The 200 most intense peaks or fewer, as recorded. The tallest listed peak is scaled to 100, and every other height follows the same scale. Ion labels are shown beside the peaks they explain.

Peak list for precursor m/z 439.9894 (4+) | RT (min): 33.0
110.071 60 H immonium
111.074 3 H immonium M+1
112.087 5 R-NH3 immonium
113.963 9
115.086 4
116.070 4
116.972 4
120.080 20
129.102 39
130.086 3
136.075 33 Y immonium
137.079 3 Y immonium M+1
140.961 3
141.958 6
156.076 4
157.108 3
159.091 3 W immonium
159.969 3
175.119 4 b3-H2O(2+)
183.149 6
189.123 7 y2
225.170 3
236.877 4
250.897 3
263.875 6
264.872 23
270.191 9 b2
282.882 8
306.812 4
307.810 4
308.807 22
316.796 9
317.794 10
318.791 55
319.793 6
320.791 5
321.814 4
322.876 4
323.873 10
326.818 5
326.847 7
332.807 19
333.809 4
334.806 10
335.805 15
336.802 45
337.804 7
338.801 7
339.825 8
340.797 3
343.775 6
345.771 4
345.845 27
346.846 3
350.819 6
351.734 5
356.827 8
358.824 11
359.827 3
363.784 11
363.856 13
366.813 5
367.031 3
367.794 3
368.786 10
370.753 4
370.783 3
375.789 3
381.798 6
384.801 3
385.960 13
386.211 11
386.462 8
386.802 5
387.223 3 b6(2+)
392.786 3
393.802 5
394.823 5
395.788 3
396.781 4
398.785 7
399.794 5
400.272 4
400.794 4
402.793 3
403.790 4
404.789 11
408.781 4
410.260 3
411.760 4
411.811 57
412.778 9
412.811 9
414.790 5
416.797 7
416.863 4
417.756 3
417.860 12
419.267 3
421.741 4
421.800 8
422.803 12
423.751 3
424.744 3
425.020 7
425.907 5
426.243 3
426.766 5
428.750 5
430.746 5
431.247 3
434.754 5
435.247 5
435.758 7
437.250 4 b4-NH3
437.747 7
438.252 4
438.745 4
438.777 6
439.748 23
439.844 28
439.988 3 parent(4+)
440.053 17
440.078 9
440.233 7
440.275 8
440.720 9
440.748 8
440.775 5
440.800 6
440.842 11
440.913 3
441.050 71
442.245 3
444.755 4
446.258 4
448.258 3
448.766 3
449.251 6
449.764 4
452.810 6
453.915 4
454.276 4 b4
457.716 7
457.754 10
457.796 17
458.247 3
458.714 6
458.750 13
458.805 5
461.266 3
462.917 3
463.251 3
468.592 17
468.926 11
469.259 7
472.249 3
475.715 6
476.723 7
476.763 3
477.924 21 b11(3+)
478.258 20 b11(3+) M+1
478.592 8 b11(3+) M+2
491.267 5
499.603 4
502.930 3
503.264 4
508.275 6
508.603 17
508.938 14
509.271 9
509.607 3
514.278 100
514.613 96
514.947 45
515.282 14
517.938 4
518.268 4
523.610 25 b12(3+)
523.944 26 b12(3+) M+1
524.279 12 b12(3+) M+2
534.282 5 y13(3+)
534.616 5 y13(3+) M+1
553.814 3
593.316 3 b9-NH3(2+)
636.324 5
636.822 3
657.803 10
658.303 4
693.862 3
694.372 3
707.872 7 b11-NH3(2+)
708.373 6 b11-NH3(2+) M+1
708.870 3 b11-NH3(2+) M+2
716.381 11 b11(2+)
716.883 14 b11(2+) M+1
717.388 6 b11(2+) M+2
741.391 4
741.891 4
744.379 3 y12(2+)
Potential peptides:
#1 RLPSYRSWRTQHIG - 90%
Elemental formula: C78H121N27O20 | Calculated monoisotopic mass: 1755.9281 Da | Precursor mass error: +0.2 ppm | Cleavages seen: 6 of 13 | From protein: Receptor-type tyrosine-protein phosphatase C (PTPRC, P08575) | Location: 950-963 | Measured neutral mass: 1755.928 Da | Order taken from the database: P3-S4, Y5-R6, S7-Q11, I13-G14

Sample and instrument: The sample under study is from Homo sapiens. The sample: material: tumor tissue; clinical group: clear cell renal cell carcinoma; extract: HLA class II peptides (Tü39 and L243 immunoprecipitation). Which protease was used? None; the peptides were measured undigested. Instrument: LTQ Orbitrap; fragmentation: HCD.